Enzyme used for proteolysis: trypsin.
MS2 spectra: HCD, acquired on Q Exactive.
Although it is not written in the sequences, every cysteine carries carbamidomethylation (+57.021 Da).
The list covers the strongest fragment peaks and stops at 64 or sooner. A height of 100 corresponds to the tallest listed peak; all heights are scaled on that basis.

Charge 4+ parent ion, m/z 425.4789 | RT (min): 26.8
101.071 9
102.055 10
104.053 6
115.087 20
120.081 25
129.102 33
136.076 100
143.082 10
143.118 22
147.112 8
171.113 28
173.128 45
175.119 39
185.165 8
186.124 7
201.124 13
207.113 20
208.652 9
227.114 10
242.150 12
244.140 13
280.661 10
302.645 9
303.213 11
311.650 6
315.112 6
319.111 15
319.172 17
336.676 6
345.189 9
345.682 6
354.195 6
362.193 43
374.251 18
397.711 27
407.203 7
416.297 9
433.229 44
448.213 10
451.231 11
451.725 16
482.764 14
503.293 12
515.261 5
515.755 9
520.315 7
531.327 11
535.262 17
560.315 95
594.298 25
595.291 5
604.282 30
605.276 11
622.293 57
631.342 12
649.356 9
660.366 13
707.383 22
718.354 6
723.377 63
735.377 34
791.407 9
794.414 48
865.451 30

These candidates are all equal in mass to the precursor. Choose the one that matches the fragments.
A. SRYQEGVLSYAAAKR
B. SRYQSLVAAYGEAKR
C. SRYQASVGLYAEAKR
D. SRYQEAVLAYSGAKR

The answer is B. b and y ions that find a matching peak: 6 for A, 19 for B, 7 for C and 6 for D.

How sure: 0.99
Assigned peaks: {"y1": 175.119, "y2": 303.213, "y3": 374.251, "y4": 503.293, "y5": 560.315, "y5(2+)": 280.661, "y6": 723.377, "y6(2+)": 362.193, "y7": 794.414, "y7(2+)": 397.711, "y8": 865.451, "y8(2+)": 433.229, "y9(2+)": 482.764, "b2": 244.140, "b3": 407.203, "b4": 535.262, "b5": 622.293, "b5(2+)": 311.650, "b6": 735.377, "b2-NH3": 227.114, "b5-H2O": 604.282, "b5-H2O(2+)": 302.645, "b6-NH3": 718.354, "a5": 594.298, "a6": 707.383, "internal-AA-CO": 115.087, "internal-AA": 143.082, "internal-VA-CO": 143.118, "internal-VA": 171.113, "internal-SL-CO": 173.128, "internal-SL": 201.124, "internal-VAA": 242.150, "Q immonium": 101.071, "E immonium": 102.055, "Y immonium": 136.076}